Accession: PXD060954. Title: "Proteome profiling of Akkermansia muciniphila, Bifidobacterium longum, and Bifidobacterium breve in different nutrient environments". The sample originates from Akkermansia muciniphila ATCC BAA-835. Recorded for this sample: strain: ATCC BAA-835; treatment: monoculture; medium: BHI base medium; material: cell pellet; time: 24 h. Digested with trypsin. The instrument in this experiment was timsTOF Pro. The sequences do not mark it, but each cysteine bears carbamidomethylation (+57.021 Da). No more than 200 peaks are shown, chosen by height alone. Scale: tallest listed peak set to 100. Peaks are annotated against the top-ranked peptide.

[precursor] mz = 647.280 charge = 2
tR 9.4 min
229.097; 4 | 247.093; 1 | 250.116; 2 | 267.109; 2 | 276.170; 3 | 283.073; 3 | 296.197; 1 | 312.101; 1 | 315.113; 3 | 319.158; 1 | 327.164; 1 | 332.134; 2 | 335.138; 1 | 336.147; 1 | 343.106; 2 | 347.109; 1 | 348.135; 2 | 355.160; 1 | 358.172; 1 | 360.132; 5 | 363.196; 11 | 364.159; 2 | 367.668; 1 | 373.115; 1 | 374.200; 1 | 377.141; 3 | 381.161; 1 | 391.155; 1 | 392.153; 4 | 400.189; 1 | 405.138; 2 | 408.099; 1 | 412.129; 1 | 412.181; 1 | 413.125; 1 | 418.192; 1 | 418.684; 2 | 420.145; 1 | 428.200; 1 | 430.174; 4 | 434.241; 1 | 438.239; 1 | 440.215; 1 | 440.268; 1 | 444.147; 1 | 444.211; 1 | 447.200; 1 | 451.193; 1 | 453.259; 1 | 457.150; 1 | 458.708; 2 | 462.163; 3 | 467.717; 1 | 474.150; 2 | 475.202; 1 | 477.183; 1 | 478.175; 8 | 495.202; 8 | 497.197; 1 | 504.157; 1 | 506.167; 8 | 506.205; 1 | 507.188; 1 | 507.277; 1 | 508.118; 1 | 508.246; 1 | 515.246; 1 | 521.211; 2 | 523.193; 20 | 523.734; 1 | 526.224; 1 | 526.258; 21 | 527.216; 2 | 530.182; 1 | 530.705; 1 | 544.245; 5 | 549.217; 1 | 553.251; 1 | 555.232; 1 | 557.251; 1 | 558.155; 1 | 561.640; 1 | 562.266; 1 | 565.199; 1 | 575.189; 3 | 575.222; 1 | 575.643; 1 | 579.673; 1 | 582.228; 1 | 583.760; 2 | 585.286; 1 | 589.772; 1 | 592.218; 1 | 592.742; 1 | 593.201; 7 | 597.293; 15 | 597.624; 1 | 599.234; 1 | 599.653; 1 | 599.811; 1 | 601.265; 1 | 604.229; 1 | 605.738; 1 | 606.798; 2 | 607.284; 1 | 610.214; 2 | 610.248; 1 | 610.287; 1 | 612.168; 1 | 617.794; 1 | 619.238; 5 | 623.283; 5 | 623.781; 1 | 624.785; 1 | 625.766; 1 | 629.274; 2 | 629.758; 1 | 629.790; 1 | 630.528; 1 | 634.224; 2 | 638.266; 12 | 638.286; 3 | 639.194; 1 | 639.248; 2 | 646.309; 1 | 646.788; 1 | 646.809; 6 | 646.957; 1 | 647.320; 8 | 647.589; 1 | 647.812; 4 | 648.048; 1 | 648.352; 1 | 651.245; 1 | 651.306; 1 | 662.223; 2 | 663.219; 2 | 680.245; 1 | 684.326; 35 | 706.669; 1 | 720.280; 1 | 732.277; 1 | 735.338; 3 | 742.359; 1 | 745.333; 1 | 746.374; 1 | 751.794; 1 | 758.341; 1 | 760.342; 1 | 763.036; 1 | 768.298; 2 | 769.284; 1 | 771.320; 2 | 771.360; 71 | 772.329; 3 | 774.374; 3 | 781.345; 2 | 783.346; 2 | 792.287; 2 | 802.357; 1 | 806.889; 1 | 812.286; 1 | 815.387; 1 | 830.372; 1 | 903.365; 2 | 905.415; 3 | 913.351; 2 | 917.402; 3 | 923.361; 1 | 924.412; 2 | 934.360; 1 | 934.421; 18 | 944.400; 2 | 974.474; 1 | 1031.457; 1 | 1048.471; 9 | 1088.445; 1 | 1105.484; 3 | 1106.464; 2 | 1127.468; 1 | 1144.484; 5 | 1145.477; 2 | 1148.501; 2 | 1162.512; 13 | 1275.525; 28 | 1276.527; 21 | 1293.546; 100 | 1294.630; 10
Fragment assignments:
- 276.170: y2
- 332.134: a4
- 343.106: b4-NH3
- 360.132: b4
- 363.196: y3
- 392.153: int(GGNY)
- 458.708: y8-H2O++
- 467.717: y8++
- 495.202: a5
- 506.167: b5-NH3
- 508.246: y4-H2O
- 523.193: b5
- 526.258: y4
- 544.245: y10-H2O++
- 553.251: y10++
- 592.218: b6-H2O
- 593.201: b6-NH3
- 597.293: y5
- 638.266: p-H2O++
- 684.326: y6
- 768.298: b8
- 771.360: y7
- 913.351: b9-H2O
- 917.402: y8-NH3
- 934.421: y8
- 1048.471: y9
- 1088.445: y10-NH3
- 1105.484: y10
- 1144.484: y11-H2O
- 1162.512: y11
- 1293.546: p
Leading candidate: MGGNYSSAYSTR, probability 0.99
Monoisotopic mass: 1292.5456 Da | Share of listed intensity explained: 56% | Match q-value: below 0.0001 | From protein: Outer membrane protein beta-barrel domain-containing protein (Amuc_1664, B2UM38) | Species: Akkermansia muciniphila | Residues the ladder does not order: T11-R12